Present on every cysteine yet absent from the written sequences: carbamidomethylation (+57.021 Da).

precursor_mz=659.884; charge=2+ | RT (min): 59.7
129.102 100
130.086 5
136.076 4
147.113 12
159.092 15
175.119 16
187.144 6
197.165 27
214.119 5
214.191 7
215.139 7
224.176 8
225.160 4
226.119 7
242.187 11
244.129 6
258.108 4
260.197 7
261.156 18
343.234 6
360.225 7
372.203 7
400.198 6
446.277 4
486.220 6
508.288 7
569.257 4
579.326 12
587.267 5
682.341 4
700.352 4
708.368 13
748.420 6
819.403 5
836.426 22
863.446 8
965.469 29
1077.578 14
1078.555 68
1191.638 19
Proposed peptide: KITIDSSTLVNK (confidence 0.99)
Chemical formula: C57H103N15O20
Explained intensity: 40%
Backbone bonds with an ion: 7 of 11
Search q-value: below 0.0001
From protein: 1-deoxy-D-xylulose 5-phosphate reductoisomerase (dxr, Q8R622)
Observed mass: 1317.753 Da
Residues the ladder does not order: K1-I2, S6-L9
Ion assignments:
147.113: y1
261.156: y2
360.225: y3
748.420: y7
863.446: y8
1077.578: y10
242.187: b2
343.234: b3
129.102: y1-H2O
130.086: y1-NH3
244.129: y2-NH3
224.176: b2-H2O
225.160: b2-NH3
214.191: a2
Likely interfering peptide: KILEQEAGYLR/2 at m/z 660.37, with y1 175.119, y4 508.288, y5 579.326, y6 708.368, y7 836.426, y8 965.469, y9 1078.555, y10 1191.638

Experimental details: Species sampled: Fusobacterium nucleatum subsp. nucleatum ATCC 23726. Experimental condition: strain: ATCC 23726; material: cells; genome: NZ_CP028109.1. Proteins were subjected to digestion with trypsin. Run on Orbitrap Fusion, fragmented with HCD.